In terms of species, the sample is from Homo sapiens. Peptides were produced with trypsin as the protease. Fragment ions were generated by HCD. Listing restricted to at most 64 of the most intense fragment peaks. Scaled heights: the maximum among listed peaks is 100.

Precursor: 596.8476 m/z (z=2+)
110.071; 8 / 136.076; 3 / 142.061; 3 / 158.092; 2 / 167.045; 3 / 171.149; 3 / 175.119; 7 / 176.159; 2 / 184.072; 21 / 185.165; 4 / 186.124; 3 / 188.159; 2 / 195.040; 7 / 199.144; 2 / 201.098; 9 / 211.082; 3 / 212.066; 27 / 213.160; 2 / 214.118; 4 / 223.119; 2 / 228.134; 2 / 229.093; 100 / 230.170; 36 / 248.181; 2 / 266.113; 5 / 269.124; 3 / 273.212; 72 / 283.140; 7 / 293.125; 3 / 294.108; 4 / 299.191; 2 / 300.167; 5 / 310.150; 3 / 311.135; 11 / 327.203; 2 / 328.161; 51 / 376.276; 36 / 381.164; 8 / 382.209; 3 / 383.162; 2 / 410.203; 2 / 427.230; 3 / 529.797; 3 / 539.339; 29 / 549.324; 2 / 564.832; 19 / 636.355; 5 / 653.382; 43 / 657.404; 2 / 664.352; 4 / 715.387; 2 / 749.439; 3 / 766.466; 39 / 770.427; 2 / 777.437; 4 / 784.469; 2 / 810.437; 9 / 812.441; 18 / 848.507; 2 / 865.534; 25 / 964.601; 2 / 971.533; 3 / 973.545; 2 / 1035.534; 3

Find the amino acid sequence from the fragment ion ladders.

The precursor at m/z 596.8476 with charge 2+ has a neutral mass of 1191.681 Da.

y series read C-terminus first; origin at water plus a proton (19.018):
y1 376.276: +357.258 = K(+229.16)
y2 539.339: +163.063 = Y
y3 653.382: +114.043 = N
y4 766.466: +113.084 = L/I
y5 865.534: +99.068 = V
y6 964.601: +99.067 = V
From the last y ion to the intact peptide (MH+): 228.09 = perhaps M + P, or N + N (order unknown)

In the b series, reading runs from the N-terminus and begins at a proton (1.007):
b2 229.093: +228.086 = perhaps M + P, or N + N (order unknown)
b3 328.161: +99.068 = V
b4 427.230: +99.069 = V

That gives [228.086]VVLNYK(+229.16); these steps do not settle the rest. I and L are not distinguished.

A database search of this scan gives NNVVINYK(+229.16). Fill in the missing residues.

228.086: NN, 228.086 by calculation
Calculated mass 1191.681 Da; observed 1191.681 Da.

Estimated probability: 99%
What each peak is:
  136.076 imm(Y)
  171.149 int. VV-CO
  185.165 int. VI-CO
  186.124 int. NV-CO
  199.144 int. VV
  201.098 a2
  211.082 b2-H2O
  212.066 b2-NH3
  213.160 int. VI
  214.118 int. NV
  228.134 int. IN
  229.093 b2
  230.170 whole tag
  300.167 a3
  310.150 b3-H2O
  311.135 b3-NH3
  327.203 int. VIN
  328.161 b3
  376.276 y1
  410.203 b4-NH3
  427.230 b4
  539.339 y2
  653.382 y3
  749.439 y4-NH3
  766.466 y4
  848.507 y5-NH3
  865.534 y5
  964.601 y6